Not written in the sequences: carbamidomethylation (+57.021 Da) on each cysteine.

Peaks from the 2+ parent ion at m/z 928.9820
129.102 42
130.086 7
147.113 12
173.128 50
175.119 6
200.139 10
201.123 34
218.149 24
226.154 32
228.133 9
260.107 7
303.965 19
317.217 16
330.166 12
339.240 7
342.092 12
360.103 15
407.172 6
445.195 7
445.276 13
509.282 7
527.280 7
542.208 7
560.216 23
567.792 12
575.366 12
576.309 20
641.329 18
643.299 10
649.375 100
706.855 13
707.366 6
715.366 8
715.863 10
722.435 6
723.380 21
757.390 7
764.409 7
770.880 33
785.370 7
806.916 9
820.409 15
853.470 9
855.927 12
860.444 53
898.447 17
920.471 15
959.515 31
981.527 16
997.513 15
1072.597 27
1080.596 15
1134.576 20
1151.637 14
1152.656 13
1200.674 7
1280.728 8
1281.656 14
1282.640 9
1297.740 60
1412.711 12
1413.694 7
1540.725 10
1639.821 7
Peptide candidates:
1) SLEDDPKLVHFMQVAK [firm]
Molecular formula: C83H133N21O25S | Calculated monoisotopic mass: 1855.9502 Da | Precursor error: -0.4 ppm | Matched intensity: 84% | Backbone bonds with an ion: 14 of 15 | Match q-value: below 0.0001 | Neutral mass: 1855.949 Da | Residues the ladder does not order: S1-L2
Annotation: 649.375 (y11++), 1297.740 (y11+), 860.444 (y7+), 173.128 (a2+), 129.102 (y1-H2O+), 201.123 (b2+), 770.880 (b13++), 226.154 (internal PK), 959.515 (y8+), 1072.597 (y9+), 218.149 (y2+), 560.216 (b5+), 723.380 (y6+), 576.309 (y5+), 1134.576 (b10+), 641.329 (b11++), 898.447 (b8+), 317.217 (y3+), 997.513 (b9+), 820.409 (b14++), 360.103 (internal EDD), 920.471 (precursor-NH3++), 1281.656 (b11+), 706.855 (b12++), 445.276 (y4+), 575.366 (internal PKLVH), 567.792 (b10++), 855.927 (b15++), 1412.711 (b12+), 147.113 (y1+), 342.092 (internal EDD-H2O), 330.166 (b3+), 1540.725 (b13+), 200.139 (y2-H2O+), 228.133 (internal QV), 1280.728 (y11-NH3+), 445.195 (b4+), 260.107 (internal MQ), 785.370 (b7+), 764.409 (y13++), 130.086 (y1-NH3+), 339.240 (internal PKL), 1200.674 (y10+), 1639.821 (b14+), 542.208 (b5-H2O+), 407.172 (internal FMQ), 722.435 (internal PKLVHF)

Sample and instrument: The sample analysed here came from Mus musculus. Digestion was done with trypsin. Instrument: Q Exactive HF, HCD.